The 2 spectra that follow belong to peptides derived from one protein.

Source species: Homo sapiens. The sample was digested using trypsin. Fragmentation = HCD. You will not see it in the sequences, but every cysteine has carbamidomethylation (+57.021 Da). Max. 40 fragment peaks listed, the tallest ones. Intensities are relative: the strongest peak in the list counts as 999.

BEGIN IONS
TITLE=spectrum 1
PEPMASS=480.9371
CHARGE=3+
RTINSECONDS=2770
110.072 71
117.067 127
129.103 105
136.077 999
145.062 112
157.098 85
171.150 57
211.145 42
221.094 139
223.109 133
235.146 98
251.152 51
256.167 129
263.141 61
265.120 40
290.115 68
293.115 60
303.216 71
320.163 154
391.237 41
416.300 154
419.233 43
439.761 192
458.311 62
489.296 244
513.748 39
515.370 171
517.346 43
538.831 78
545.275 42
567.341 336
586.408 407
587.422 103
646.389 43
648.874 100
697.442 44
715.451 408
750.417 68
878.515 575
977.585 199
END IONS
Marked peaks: y2 = 303.22, y3 = 416.30, y4 = 515.37, y5 = 586.41, y6 = 715.45, y7 = 878.52, y7++ = 439.76, y8 = 977.59, y8++ = 489.30, y9++ = 538.83, y10++ = 567.34, y11++ = 648.87, b2 = 145.06, y1-H2O = 129.10, y6-H2O = 697.44, b3-H2O = 290.12, b6-H2O = 545.28, a2 = 117.07, internal-GV = 157.10, internal-YG = 221.09, internal-VY-CO = 235.15, internal-GVV = 256.17, internal-VY = 263.14, internal-YE-CO = 265.12, internal-YE = 293.12, internal-YGV = 320.16, internal-YGVV = 419.23, immonium Y = 136.08
Best hit: GSYGVVYEAVIRK
Estimated probability: 99%

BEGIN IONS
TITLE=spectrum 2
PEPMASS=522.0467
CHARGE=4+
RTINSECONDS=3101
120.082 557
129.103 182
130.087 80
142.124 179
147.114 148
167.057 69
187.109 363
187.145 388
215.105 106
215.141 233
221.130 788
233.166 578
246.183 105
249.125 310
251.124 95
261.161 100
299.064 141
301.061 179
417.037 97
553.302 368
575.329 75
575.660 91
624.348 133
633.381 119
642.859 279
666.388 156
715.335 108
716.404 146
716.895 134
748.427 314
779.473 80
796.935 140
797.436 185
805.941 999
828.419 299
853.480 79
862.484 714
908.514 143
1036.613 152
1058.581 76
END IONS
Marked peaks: y1 = 147.11, y2 = 246.18, y5 = 553.30, y6 = 666.39, y7 = 779.47, y8 = 908.51, y9 = 1036.61, y11++ = 633.38, y13++ = 748.43, y14++ = 805.94, y15++ = 862.48, y15+++ = 575.33, y16+++ = 624.35, b2 = 215.14, y1-H2O = 129.10, y1-NH3 = 130.09, y14-H2O++ = 796.94, y15-H2O++ = 853.48, a2 = 187.15, internal-TF-CO = 221.13, internal-FI-CO = 233.17, internal-TF = 249.13, internal-FI = 261.16, immonium F = 120.08, y15+++ M+1 = 575.66, y14-H2O++ M+1 = 797.44
Best hit: ITFIDTETKKELLGSYVK
Estimated probability: 99%

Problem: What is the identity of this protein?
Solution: Serine/threonine-protein kinase PDIK1L (PDIK1L, Q8N165).

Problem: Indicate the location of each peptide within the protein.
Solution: GSYGVVYEAVIRK (17-29), ITFIDTETKKELLGSYVK (254-271).

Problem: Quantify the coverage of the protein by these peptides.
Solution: The sequence coverage is 31 of 341 residues, equal to 9%.